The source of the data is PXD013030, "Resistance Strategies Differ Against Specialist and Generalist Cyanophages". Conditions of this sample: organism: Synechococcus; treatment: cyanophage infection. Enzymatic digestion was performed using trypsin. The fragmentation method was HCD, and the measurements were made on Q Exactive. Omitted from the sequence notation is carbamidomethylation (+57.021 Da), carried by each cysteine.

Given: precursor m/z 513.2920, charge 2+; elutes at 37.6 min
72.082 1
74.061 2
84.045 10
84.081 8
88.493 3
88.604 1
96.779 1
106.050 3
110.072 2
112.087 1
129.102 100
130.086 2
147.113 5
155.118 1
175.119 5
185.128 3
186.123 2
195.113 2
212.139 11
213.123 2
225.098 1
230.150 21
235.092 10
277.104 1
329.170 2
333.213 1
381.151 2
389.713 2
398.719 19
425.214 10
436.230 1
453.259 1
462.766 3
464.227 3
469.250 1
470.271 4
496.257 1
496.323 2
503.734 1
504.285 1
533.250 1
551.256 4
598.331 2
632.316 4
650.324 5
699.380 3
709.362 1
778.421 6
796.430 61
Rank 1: TKPTQHSVK (0.99)
Modified residues: none
Formula: C44H76N14O14
Monoisotopic mass: 1024.5665 Da
Precursor mass error: +2.8 ppm
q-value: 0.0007
Neutral mass: 1024.569 Da
Order taken from the database: S7-V8
Fragment annotation:
72.082 1 V immonium
74.061 2 a1
84.045 10 Q-NH3 immonium
84.081 8 K-NH3 immonium
88.493 3 ?
88.604 1 ?
96.779 1 ?
106.050 3 ?
110.072 2 H immonium
112.087 1 ?
129.102 100 y1-H2O
130.086 2 y1-NH3
147.113 5 y1
155.118 1 ?
175.119 5 ?
185.128 3 ?
186.123 2 ?
195.113 2 ?
212.139 11 b2-H2O
213.123 2 b2-NH3
225.098 1 int(HS)
230.150 21 b2
235.092 10 ?
277.104 1 ?
329.170 2 ?
333.213 1 y3
381.151 2 ?
389.713 2 y7-H2O²⁺
398.719 19 y7²⁺
425.214 10 ?
436.230 1 ?
453.259 1 ?
462.766 3 y8²⁺
464.227 3 int(PTQH)
469.250 1 ?
470.271 4 y4
496.257 1 ?
496.323 2 ?
503.734 1 ?
504.285 1 precursor-H2O²⁺
533.250 1 ?
551.256 4 int(PTQHS)
598.331 2 y5
632.316 4 ?
650.324 5 int(PTQHSV)
699.380 3 y6
709.362 1 ?
778.421 6 y7-H2O
796.430 61 y7